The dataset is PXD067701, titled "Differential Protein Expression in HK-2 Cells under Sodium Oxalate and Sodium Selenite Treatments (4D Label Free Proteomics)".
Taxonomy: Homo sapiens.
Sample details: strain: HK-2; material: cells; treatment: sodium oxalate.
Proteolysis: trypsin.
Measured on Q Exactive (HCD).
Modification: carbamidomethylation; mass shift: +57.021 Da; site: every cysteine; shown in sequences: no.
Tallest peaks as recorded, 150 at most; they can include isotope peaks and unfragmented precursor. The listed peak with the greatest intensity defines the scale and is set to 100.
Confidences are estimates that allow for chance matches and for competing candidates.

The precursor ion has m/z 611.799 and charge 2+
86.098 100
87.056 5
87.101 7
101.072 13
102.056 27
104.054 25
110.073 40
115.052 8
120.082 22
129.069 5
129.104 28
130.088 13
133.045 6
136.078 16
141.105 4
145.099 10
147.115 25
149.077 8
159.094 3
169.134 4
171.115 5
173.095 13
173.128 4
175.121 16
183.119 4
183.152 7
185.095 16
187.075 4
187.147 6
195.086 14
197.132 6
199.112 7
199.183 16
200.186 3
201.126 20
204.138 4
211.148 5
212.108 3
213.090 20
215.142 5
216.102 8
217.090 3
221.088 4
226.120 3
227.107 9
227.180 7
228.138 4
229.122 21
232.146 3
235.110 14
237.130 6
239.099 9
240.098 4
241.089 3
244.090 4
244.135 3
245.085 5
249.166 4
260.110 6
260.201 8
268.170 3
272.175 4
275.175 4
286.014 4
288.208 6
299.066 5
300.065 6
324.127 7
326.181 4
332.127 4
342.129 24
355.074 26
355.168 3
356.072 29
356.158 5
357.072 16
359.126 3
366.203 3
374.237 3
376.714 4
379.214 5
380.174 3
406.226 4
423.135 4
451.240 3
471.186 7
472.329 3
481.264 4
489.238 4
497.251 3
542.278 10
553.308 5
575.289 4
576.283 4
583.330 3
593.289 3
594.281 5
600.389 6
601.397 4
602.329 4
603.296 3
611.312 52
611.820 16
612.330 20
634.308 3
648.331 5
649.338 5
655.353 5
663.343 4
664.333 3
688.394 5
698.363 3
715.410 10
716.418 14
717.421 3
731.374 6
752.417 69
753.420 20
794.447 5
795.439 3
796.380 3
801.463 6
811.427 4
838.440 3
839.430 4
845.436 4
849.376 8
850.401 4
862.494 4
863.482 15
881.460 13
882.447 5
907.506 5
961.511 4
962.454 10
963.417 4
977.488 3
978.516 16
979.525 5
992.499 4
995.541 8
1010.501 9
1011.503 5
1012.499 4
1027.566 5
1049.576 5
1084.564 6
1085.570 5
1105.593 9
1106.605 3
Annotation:
  86.098 imm L/I
  87.101 imm L/I isotope
  102.056 imm E
  120.082 imm F
  136.078 imm Y
  175.121 y1
  185.095 a2
  213.090 b2
  232.146 y2
  324.127 b3-H2O
  342.129 b3
  376.714 y6++
  379.214 y3
  471.186 b4
  497.251 y8-NH3++
  542.278 y4
  655.353 y5
  752.417 y6
  753.420 y6 isotope
  881.460 y7
  992.499 y8-H2O
  1010.501 y8
  1011.503 y8 isotope
  1012.499 y8 2nd isotope
Interpretation: DPEEPIYFGR, 0.99
Theoretical neutral mass: 1221.5666 Da | Share of listed intensity explained: 30% | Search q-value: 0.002 | Protein match: Glycoprotein-N-acetylgalactosamine 3-beta-galactosyltransferase 1 (C1GALT1, Q9NS00) | Location: 187-196 | Taxon: Homo sapiens | Precursor neutral mass: 1221.583 Da | Specificity: one end was not made by the enzyme | Order not fixed by the main ion series: D1-P2